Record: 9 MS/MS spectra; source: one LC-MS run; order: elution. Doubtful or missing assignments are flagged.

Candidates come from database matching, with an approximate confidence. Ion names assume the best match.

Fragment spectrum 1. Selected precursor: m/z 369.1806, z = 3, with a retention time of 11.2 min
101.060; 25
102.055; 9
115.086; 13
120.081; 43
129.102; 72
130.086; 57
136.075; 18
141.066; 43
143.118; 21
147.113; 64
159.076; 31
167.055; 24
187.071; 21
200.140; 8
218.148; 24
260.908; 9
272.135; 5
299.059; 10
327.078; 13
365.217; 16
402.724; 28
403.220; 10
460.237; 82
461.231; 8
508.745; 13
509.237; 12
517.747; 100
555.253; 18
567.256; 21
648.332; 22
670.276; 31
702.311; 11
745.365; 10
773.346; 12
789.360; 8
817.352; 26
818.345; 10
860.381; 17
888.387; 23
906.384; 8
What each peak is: y1 (147.113); y2 (218.148); y3 (365.217); y6 (648.332); y7^2+ (402.724); y8^2+ (460.237); y9^2+ (517.747); b2 (187.071); b5 (555.253); b8 (888.387); y1-H2O (129.102); y1-NH3 (130.086); y2-H2O (200.140); y9-H2O^2+ (508.745); y9-NH3^2+ (509.237); a2 (159.076); internal-DR (272.135); immonium E (102.055); immonium F (120.081)
Candidate: ADDRPGEFAK
Certainty: confident, 99%
Could also be: -
Modifications: none
Protein match: Putative cysteine protease YraA (yraA, O06006)
Order taken from the database: G6-E7

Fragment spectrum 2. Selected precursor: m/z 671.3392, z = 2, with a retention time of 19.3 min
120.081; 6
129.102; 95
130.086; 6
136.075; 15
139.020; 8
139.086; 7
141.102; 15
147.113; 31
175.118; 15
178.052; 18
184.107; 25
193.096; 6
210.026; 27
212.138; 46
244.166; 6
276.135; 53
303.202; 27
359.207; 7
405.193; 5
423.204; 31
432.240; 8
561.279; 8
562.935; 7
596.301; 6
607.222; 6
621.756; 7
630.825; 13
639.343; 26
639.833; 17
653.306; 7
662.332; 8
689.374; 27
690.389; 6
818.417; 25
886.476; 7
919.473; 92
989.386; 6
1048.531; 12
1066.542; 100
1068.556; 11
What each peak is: y1 (175.118); y8 (919.473); y9 (1066.542); b2 (276.135); b3 (423.204); y9-H2O (1048.531); b2-CH4SO (212.138); b3-CH4SO (359.207); b3-H2O (405.193); precursor-H2O^2+ (662.332); immonium F (120.081)
Candidate: KM[Oxidation]FVAM[Oxidation]AQDIR
Certainty: likely, 65%
Could also be: something unlisted (unlikely, 35%)

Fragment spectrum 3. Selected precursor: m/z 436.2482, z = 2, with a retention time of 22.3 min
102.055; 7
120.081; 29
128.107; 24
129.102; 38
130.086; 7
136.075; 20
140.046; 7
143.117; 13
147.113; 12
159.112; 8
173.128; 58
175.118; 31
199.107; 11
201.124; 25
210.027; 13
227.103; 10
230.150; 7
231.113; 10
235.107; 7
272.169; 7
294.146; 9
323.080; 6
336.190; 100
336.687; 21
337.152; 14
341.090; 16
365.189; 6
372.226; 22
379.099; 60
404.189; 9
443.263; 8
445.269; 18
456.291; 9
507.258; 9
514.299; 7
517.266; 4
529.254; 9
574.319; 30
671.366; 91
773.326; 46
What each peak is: y1 (147.113); y6 (574.319); y7^2+ (336.190); b2 (201.124); y1-H2O (129.102); y1-NH3 (130.086); a2 (173.128)
Candidate: TVPAPTTGK
Certainty: probable, 90%
Could also be: -
Modifications: none
Protein match: Succinate-semialdehyde dehydrogenase [NADP(+)] (gabD, P94428)
Order taken from the database: T1-V2, A4-G8

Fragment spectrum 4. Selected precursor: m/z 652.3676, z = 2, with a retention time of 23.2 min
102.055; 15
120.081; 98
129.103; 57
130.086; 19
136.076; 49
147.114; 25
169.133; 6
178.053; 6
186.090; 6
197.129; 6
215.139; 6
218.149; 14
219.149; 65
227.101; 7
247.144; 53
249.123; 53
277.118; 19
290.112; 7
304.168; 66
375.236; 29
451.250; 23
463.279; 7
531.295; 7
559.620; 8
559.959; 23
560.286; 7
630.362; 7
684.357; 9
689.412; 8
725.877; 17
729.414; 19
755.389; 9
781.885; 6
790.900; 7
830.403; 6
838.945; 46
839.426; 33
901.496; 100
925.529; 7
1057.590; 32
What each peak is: y1 (147.114); y2 (218.149); y6 (689.412); y8 (901.496); y8^2+ (451.250); y10 (1057.590); b2 (247.144); b3 (304.168); y1-H2O (129.103); y1-NH3 (130.086); a2 (219.149); internal-VP-CO (169.133); internal-VP (197.129); internal-TI (215.139); internal-PDKETI (684.357); immonium E (102.055); immonium F (120.081)
Candidate: FVGVPDKETIAK
Certainty: confident, 99%
Could also be: -
Modifications: none
Protein match: Protein translocase subunit SecDF (secDF, O32047)
Order taken from the database: F1-V2, P5-D6, K7-I10

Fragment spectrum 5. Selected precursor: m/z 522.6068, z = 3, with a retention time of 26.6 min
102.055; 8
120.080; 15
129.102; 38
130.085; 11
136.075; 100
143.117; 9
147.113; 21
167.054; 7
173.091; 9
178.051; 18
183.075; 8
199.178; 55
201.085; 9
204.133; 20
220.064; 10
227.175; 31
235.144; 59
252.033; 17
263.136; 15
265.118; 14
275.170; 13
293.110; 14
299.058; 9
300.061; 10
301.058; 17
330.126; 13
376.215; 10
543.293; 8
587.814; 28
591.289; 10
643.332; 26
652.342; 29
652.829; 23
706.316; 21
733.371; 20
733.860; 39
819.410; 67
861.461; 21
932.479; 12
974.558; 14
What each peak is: y1 (147.113); y2 (204.133); y3 (275.170); y4 (376.215); y7 (733.371); y8 (861.461); y9 (974.558); y11^2+ (587.814); y12^2+ (652.342); y13^2+ (733.860); b2 (263.136); y1-H2O (129.102); y1-NH3 (130.085); y10-H2O^2+ (543.293); y12-H2O^2+ (643.332); a2 (235.144); internal-TA (173.091); internal-EA-H2O (183.075); internal-EA (201.085); internal-YE-CO (265.118); internal-YE (293.110); internal-EAE (330.126); immonium E (102.055); immonium Y (136.075)
Candidate: VYEAEIKDELTAGK
Certainty: confident, 99%
Could also be: -
Modifications: none
Protein match: Ketol-acid reductoisomerase (NADP(+)) (ilvC, P37253)
Order taken from the database: A4-E5, D8-L10

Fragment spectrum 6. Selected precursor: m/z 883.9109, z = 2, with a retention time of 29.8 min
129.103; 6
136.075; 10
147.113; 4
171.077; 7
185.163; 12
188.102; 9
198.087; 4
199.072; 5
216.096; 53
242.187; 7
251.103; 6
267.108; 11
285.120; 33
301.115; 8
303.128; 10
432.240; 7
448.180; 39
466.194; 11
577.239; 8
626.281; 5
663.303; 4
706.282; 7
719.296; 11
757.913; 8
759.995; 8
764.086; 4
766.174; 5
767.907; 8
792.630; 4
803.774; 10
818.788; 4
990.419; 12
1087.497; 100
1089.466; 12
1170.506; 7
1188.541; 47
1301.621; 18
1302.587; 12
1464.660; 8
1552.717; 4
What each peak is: y1 (147.113); y5 (577.239); y6 (706.282); y9 (990.419); y10 (1087.497); y11 (1188.541); y12 (1301.621); y13 (1464.660); b2 (216.096); b3 (303.128); b4 (466.194); y11-H2O (1170.506); b2-H2O (198.087); b2-NH3 (199.072); b3-H2O (285.120); b4-H2O (448.180); b6-NH3 (663.303); a2 (188.102); internal-SY (251.103); immonium Y (136.075)
Candidate: NTSYITPGNLEDDAEK
Certainty: confident, 99%
Could also be: -
Modifications: none
Protein match: Probable 3-hydroxyacyl-CoA dehydrogenase (fadN, O32178)
Order taken from the database: N1-T2, G8-L10, D12-E15

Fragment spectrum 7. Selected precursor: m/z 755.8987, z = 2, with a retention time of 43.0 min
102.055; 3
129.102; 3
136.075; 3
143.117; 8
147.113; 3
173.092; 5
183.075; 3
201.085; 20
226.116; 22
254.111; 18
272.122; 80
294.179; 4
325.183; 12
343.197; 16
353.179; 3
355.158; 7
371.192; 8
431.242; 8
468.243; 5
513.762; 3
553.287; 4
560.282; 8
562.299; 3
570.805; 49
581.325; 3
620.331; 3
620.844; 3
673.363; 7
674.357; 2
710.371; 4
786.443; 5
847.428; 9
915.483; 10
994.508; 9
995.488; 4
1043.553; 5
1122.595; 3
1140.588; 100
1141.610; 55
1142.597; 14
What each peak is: y1 (147.113); y2 (294.179); y3 (431.242); y4 (560.282); y5 (673.363); y6 (786.443); y7 (915.483); y8 (1043.553); y9 (1140.588); y9^2+ (570.805); y10^2+ (620.331); b2 (201.085); b3 (272.122); b4 (371.192); b5 (468.243); y1-H2O (129.102); y8-NH3^2+ (513.762); y9-H2O (1122.595); y9-NH3^2+ (562.299); b2-H2O (183.075); b3-H2O (254.111); b4-H2O (353.179); a1 (102.055); a2 (173.092); a4 (343.197); internal-PQ (226.116); internal-VPQ (325.183); internal-PQE (355.158); internal-PQEII (581.325); internal-PQEIIE (710.371)
Candidate: EAAVPQEIIEHFK
Certainty: confident, 99%
Could also be: -
Modifications: none
Protein match: Citrate synthase 2 (citZ, P39120)
Order taken from the database: E1-A2

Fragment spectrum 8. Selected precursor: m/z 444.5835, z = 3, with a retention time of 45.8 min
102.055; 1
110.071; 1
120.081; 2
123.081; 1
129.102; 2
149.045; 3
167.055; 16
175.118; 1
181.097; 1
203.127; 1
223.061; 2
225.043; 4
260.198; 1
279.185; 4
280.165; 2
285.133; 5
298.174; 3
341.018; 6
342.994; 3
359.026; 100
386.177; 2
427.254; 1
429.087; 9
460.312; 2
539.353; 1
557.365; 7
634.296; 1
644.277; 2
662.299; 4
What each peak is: y2 (260.198); y4 (460.312); y5 (557.365); y5^2+ (279.185); b2 (285.133); b3 (386.177); b5 (662.299); y1-H2O (129.102); y5-H2O (539.353); b5-H2O (644.277); a5 (634.296); immonium E (102.055); immonium H (110.071); immonium F (120.081)
Candidate: FHTFEIPTVIK
Certainty: confident, 99%
Could also be: -
Modifications: none
Protein match: Choline dehydrogenase (gbsB, P71017)
Order taken from the database: F1-H2, F4-E5, T8-V9, I10-K11

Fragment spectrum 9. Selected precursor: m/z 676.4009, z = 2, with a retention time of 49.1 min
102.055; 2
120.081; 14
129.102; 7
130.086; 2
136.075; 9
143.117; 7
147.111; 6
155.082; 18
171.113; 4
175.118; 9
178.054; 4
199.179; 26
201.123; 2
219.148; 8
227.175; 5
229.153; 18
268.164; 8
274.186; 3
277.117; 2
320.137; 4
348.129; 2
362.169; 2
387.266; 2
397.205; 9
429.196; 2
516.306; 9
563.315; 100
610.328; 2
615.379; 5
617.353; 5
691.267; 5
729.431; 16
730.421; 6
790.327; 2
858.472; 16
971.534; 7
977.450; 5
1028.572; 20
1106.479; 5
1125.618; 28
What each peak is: y1 (175.118); y2 (274.186); y3 (387.266); y4 (516.306); y5 (615.379); y6 (729.431); y7 (858.472); y8 (971.534); y9 (1028.572); y10 (1125.618); y10^2+ (563.315); b2 (227.175); a2 (199.179); internal-GL-CO (143.117); internal-PG (155.082); internal-GL (171.113); internal-IPG (268.164); internal-PGLE (397.205); immonium E (102.055)
Candidate: LIPGLENVEIVR
Certainty: confident, 99%
Could also be: -
Modifications: none
Protein match: Methylenetetrahydrofolate--tRNA-(uracil-5-)-methyltransferase TrmFO (trmFO, P39815)
Order taken from the database: none

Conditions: The specimen is from Bacillus subtilis. The proteins were cleaved with trypsin. These spectra were measured on Q Exactive.